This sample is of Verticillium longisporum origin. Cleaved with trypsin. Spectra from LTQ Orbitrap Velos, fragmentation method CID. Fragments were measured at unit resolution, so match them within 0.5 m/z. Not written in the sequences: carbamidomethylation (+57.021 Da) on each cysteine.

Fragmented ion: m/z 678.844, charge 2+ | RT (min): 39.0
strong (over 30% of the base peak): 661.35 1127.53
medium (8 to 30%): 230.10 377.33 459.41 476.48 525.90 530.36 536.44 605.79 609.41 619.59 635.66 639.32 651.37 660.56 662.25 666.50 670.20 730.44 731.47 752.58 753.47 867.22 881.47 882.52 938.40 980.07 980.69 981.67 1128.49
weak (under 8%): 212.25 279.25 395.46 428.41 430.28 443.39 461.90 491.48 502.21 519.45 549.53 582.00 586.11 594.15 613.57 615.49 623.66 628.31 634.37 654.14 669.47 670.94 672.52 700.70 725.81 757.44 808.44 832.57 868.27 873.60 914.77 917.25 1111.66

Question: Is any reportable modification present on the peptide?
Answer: No, nothing to report.

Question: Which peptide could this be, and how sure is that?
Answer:
  TQFIDLYQNSK (very strong, 99%)

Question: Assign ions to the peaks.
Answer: y9+ (1127.53), y8+ (980.69), b2+ (230.10), y7+ (867.22), y9+ isotope (1128.49), y5+ (639.32), y6+ (752.58), b7+ (881.47), y4+ (476.48), b3+ (377.33), precursor-H2O++ (670.20), y8+ isotope (981.67), b2-H2O+ (212.25), y10++ (628.31), y7+ isotope (868.27)

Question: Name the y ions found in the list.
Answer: y4, y5, y6, y7, y8, y9 and y10.

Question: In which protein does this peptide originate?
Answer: SGNH hydrolase-type esterase domain-containing protein (BN1723_017621, A0A0G4L847), residues 176 to 186; number of other genes with the same peptide: 1.

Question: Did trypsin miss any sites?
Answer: No missed cleavages.